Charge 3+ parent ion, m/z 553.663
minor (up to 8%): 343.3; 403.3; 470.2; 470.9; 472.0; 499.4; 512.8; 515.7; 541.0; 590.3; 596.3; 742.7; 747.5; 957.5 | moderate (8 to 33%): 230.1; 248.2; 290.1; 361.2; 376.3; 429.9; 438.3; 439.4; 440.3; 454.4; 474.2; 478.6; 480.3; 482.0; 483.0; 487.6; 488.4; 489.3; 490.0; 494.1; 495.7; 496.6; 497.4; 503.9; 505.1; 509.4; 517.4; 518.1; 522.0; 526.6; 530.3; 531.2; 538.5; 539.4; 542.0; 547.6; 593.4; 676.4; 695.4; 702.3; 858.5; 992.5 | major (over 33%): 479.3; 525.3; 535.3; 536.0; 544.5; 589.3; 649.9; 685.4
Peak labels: y2+ (290.1), b1+ (343.3), y3+ (361.2), b6++ (429.9), y4+ (474.2), b7++ or b3-H2O+ (479.3), y8++ (483.0), b3+ (497.4), b8++ (536.0), parent-H2O+++ (547.6), y5+ (589.3), y5+ 13C (590.3), b9++ (593.4), b4+ (596.3), b10++ (649.9), b11-H2O++ (676.4), b11++ (685.4), b5+ (695.4), y6+ (702.3), b6+ (858.5), b7+ (957.5)
Proposed peptides:
1. (tmt)-LGPVVYVLDLADR, probability 99%
Mods: a TMT 6/10/11-plex tag on the N-terminus; Intensity explained: 44%; Neutral mass: 1657.967 Da; Order not shown by the fragments: G2-P3, D12-R13

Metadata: The sample derives from Homo sapiens. Proteolysis: trypsin. Acquisition details: instrument Orbitrap Fusion Lumos, fragmentation CID. Fragment m/z values are accurate only to about 0.5.